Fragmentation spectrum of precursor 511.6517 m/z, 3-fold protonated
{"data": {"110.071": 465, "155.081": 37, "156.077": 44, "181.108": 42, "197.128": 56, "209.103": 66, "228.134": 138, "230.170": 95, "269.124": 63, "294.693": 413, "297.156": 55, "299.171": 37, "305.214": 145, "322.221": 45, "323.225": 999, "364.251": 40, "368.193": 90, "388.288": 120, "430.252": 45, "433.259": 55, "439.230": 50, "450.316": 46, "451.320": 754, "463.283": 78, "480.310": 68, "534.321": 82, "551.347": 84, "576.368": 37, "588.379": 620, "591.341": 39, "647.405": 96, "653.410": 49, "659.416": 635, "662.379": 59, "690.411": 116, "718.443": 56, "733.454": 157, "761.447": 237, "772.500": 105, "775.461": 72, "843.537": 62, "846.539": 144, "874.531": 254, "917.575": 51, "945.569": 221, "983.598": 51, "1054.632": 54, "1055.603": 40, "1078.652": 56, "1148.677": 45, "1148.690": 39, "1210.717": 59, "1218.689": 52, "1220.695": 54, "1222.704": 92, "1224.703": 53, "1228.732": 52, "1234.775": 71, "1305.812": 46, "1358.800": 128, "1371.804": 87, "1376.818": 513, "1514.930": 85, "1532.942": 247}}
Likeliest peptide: (tmtpro)-AGVASALAHK(tmtpro), probability 99%
PTMs: a TMTpro tag on the N-terminus and a TMTpro tag on K10; Molecular formula: C56[13C]14H119N15[15N]4O18; Calculated monoisotopic mass: 1531.9332 Da; Error: +0.1 ppm; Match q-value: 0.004; Termini: one end was not made by the enzyme; Order not shown by the fragments: A1-S5
Interpreted peaks:
imm. H	110.07
int. AH-CO	181.11
int. AH	209.10
int. GVA	228.13
y2++	294.69
intact tag	305.21
y1+	451.32
y2+	588.38
y3+	659.42
b5+	690.41
a6+	733.45
b6+	761.45
y4+	772.50
y5+	843.54
a7+	846.54
b7+	874.53
a8+	917.58
b8+	945.57
y7-H2O+	983.60
prec+	1532.94

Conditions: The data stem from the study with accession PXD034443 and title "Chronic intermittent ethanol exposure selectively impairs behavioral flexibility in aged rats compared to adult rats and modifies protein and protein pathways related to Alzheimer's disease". Sample from Rattus norvegicus. Sample details: material: hippocampus; time: young adult (8 weeks old at start); tmt mix: ethanol gavage and water gavage rats; fraction: 22. The peptides come from proteins digested with trypsin. The peptides were measured on Q Exactive HF.